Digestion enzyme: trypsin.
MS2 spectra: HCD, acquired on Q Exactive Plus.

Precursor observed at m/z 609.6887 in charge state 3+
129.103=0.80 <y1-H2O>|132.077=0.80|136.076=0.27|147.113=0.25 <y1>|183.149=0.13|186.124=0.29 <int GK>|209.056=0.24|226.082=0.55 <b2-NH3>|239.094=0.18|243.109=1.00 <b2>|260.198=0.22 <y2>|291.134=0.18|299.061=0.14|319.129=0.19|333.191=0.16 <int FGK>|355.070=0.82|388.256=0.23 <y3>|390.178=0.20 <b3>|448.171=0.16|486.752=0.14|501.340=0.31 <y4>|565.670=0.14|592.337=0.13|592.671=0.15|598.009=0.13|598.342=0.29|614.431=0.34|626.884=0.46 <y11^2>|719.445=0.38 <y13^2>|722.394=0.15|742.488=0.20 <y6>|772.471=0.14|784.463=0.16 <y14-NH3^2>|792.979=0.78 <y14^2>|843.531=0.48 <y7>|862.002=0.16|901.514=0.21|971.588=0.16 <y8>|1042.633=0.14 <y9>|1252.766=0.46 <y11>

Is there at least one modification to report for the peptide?
No modification to report.

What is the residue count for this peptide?
Its length is 16 residues.

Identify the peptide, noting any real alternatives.
- NQFGKPLAQTQLIQLK (prob. 0.99)

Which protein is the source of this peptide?
glutaryl-CoA dehydrogenase (ETF) (WBGene00305156, A0A8R1V3E4, Pristionchus pacificus), residues 297 to 312.